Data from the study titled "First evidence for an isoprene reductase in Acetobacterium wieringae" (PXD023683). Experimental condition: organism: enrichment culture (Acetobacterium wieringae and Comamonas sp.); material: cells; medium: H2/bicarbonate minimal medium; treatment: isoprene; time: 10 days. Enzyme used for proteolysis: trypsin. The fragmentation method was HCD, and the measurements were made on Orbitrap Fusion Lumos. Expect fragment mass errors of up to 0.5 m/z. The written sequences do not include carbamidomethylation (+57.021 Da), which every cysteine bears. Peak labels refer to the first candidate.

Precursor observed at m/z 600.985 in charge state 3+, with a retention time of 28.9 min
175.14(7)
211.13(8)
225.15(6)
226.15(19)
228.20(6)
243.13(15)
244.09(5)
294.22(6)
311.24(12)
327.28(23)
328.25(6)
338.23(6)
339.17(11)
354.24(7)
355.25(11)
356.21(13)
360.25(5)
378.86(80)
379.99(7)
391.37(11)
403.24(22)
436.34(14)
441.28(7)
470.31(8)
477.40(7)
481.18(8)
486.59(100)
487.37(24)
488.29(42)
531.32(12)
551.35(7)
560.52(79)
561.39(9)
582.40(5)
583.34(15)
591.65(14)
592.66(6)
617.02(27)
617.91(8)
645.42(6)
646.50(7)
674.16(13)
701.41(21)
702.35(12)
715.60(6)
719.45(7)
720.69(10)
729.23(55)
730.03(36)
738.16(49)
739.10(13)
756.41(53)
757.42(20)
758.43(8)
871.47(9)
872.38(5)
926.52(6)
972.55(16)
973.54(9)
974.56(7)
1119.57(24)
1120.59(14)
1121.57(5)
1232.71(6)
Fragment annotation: y8^2+ at 486.59, y6^2+ at 378.86, y9^2+ at 560.52, y6 at 756.41, y12^2+ at 738.16, y10^2+ at 617.02, y9 at 1119.57, b3 at 327.28, y3 at 403.24, y6 isotope at 757.42, y8 at 972.55, y9 isotope at 1120.59, y7^2+ at 436.34, y11^2+ at 674.16, y4 at 531.32, y7 at 871.47, y8 isotope at 973.54, y1 at 175.14, y10 at 1232.71, b4^2+ at 228.20, y7 isotope at 872.38
Proposed sequence: GLRQNIFTDPQKPMR (highly likely)
Elemental formula: C78H129N25O22S | Share of listed intensity explained: 53% | Cleavages seen: 10 of 14 | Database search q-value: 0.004 | Measured neutral mass: 1799.933 Da | Specificity: one end was not made by the enzyme